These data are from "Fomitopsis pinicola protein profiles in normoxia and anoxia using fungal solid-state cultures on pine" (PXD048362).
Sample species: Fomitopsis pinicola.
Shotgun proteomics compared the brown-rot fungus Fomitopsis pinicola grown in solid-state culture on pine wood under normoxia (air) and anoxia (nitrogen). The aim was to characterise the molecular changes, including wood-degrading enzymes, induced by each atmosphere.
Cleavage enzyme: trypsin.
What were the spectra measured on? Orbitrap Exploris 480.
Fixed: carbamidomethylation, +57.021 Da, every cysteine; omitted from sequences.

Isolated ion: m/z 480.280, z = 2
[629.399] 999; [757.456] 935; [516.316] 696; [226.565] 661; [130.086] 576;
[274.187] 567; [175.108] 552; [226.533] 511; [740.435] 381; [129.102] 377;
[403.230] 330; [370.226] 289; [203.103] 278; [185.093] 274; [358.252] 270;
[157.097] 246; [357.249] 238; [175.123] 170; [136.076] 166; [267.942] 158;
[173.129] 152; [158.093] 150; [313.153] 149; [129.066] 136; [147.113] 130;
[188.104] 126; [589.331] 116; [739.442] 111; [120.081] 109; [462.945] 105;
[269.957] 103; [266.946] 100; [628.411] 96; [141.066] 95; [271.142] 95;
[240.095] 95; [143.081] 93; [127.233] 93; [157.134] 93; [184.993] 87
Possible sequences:
1. TTQLIEVR (high, 99%)
Molecular formula: C41H74N12O14; Calculated mass: 958.5447 Da; Intensity explained: 52%
Annotation: {"y2": 274.187, "y3": 403.230, "y4": 516.316, "y5": 629.399, "y6": 757.456, "b2": 203.103, "y1-NH3": 158.093, "y6-H2O": 739.442, "y6-NH3": 740.435, "y6-H2O^2": 370.226, "b2-H2O": 185.093, "b3-H2O": 313.153, "a2": 175.108}